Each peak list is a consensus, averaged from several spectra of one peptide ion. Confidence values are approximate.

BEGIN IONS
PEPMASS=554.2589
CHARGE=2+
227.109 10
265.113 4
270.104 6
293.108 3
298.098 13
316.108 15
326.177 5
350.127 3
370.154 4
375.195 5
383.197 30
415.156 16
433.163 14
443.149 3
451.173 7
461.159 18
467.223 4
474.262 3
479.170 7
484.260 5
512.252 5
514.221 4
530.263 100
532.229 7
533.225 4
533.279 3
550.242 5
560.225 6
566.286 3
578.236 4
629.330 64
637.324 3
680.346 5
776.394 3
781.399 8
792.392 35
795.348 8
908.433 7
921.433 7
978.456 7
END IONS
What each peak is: 227.109 (y2) | 265.113 (EY-CO internal) | 293.108 (EY internal) | 298.098 (b3-H2O) | 316.108 (b3) | 326.177 (y3) | 350.127 (GEY internal) | 375.195 (FGVA internal) | 383.197 (y4) | 451.173 (a4) | 461.159 (b4-H2O) | 467.223 (YVFG internal) | 479.170 (b4) | 530.263 (y5) | 550.242 (a5) | 560.225 (b5-H2O) | 578.236 (b5) | 629.330 (y6) | 792.392 (y7) | 921.433 (y8) | 978.456 (y9)
Sequence: EGEYVFGVAH [99%]
Modifications: none | Molecular formula: C51H70N12O16 | Calculated mass: 1106.5033 Da | Intensity explained: 76% | Bond coverage: 8 of 9 | Order taken from the database: A9-H10

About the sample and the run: Sample species: Zea mays. Ion dissociation was performed by CID.